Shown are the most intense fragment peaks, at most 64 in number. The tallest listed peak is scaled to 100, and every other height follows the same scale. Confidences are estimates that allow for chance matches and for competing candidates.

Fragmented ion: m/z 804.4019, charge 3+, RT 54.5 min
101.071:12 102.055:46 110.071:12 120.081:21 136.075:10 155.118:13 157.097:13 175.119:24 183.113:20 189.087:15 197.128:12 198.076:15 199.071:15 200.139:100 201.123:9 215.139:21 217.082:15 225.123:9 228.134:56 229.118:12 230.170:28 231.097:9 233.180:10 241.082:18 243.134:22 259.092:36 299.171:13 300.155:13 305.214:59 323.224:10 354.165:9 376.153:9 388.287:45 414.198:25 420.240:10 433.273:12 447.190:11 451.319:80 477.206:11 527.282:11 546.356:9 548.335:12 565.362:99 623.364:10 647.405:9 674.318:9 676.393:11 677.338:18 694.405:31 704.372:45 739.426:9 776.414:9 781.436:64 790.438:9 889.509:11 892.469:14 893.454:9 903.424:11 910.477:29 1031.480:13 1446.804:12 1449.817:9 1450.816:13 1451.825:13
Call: NIADLM[+15.9949]TQAGVEELESENK[+304.2071] - almost certain
Elemental formula: C94[13C]7H168N24[15N]2O39S
Monoisotopic mass: 2410.1858 Da
Mass error: -0.8 ppm
From protein: Heat shock factor-binding protein 1 (HSBP1, O75506)
Position in protein: 51-69
Peak identities:
101.071 12 Imm-Q
102.055 46 Imm-E
110.071 12 ?
120.081 21 ?
136.075 10 ?
155.118 13 ?
157.097 13 GV internal
175.119 24 ?
183.113 20 ?
189.087 15 ES-CO internal
197.128 12 ?
198.076 15 ?
199.071 15 ES-H2O internal
200.139 100 a_2
201.123 9 DL-CO internal
215.139 21 EL-CO internal
217.082 15 ES internal
225.123 9 EL-H2O internal
228.134 56 b_2
229.118 12 DL internal
230.170 28 ?
231.097 9 EE-CO internal
233.180 10 ?
241.082 18 EE-H2O internal
243.134 22 EL internal
259.092 36 EE internal
299.171 13 b_3
300.155 13 IAD internal
305.214 59 intact tag
323.224 10 ?
354.165 9 ?
376.153 9 DLM[+15.9949] internal
388.287 45 ?
414.198 25 b_4
420.240 10 ?
433.273 12 ?
447.190 11 ADLM[+15.9949] internal
451.319 80 y_1
477.206 11 ?
527.282 11 b_5
546.356 9 ?
548.335 12 y_2-NH3
565.362 99 y_2
623.364 10 ?
647.405 9 ?
674.318 9 b_6
676.393 11 y_3-H2O
677.338 18 ?
694.405 31 y_3
704.372 45 ?
739.426 9 ?
776.414 9 ?
781.436 64 y_4
790.438 9 ?
889.509 11 ?
892.469 14 y_5-H2O
893.454 9 y_5-NH3
903.424 11 b_8
910.477 29 y_5
1031.480 13 b_10
1446.804 12 ?
1449.817 9 ?
1450.816 13 ?
1451.825 13 ?

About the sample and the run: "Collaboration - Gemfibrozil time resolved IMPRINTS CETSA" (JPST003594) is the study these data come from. Taxonomy: Homo sapiens. Sample conditions: strain: PC3; fraction: 17. Proteins were proteolysed with trypsin. Peptides were fragmented with HCD and the spectra were recorded on Q Exactive.